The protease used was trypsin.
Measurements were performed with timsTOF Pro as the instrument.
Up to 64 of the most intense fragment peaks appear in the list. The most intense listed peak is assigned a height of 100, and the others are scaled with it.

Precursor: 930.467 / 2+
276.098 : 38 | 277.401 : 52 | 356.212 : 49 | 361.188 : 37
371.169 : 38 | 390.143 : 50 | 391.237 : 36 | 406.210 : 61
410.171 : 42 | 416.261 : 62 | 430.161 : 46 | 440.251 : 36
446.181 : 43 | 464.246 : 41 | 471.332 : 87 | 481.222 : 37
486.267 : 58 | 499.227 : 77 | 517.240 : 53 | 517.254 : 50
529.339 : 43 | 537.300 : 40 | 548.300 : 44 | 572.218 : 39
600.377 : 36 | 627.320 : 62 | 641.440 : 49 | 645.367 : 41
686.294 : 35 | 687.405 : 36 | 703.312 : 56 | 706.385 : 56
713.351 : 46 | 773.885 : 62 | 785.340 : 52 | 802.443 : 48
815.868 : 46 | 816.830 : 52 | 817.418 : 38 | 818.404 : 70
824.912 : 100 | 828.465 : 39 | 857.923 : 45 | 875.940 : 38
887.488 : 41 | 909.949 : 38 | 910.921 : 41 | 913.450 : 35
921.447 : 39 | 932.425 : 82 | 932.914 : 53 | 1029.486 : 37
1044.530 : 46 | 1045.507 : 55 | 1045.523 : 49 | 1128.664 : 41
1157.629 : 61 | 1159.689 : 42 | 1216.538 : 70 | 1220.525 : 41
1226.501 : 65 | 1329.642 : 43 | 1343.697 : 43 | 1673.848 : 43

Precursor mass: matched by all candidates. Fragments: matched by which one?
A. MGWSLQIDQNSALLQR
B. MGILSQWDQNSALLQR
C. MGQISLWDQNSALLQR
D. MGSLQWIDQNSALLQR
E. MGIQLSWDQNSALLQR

Option D: MGSLQWIDQNSALLQR. Count the b and y ions that match: 7 for A, 5 for B, 7 for C, 10 for D and 5 for E.

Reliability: 99%
Assigned peaks:
276.098 → b3
371.169 → b4-H2O
416.261 → y3
499.227 → b5-H2O
517.240 → b5
529.339 → y4
600.377 → y5
686.294 → b6-NH3
687.405 → y6
703.312 → b6
921.447 → precursor-H2O++
1044.530 → y9
1157.629 → y10
1343.697 → y11